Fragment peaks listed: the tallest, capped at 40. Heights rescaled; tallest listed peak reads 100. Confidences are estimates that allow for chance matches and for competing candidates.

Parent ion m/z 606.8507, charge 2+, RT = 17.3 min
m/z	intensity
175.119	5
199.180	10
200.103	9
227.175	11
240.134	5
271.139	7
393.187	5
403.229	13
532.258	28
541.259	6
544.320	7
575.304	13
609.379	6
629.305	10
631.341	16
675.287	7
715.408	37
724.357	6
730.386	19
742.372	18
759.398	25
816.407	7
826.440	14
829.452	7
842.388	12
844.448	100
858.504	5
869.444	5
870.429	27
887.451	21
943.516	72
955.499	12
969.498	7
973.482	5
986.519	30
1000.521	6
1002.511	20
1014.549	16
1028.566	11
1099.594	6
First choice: LLVQQVEGAQK (0.99)
Modifications: none | Elemental formula: C53H93N15O17 | Mass error: -0.4 ppm | Share of listed intensity explained: 29% | Backbone bonds with an ion: 6 of 10 | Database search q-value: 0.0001 | Observed mass: 1211.687 Da | Residues the ladder does not order: V6-E7, G8-K11
Fragment matches: 199.180 [a2] | 227.175 [b2] | 403.229 [y4] | 631.341 [y6] | 742.372 [y7-NH3] | 759.398 [y7] | 869.444 [y8-H2O] | 870.429 [y8-NH3] | 887.451 [y8] | 969.498 [y9-NH3] | 986.519 [y9] | 1099.594 [y10]
Apparently also in the isolation window: AGAAVENAEIIR, charge 2, m/z 607.33; its peaks: 175.119 [y1] | 200.103 [b3] | 271.139 [b4] | 715.408 [y6] | 844.448 [y7] | 943.516 [y8] | 1014.549 [y9]

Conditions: The origin of the sample is Chlamydomonas reinhardtii. Sample details: material: cells, membrane-enriched pellet; treatment: control (UV-B blocked); time: 16 h; medium: High Salt Medium. Digestion protease: trypsin. The data come from Q Exactive HF.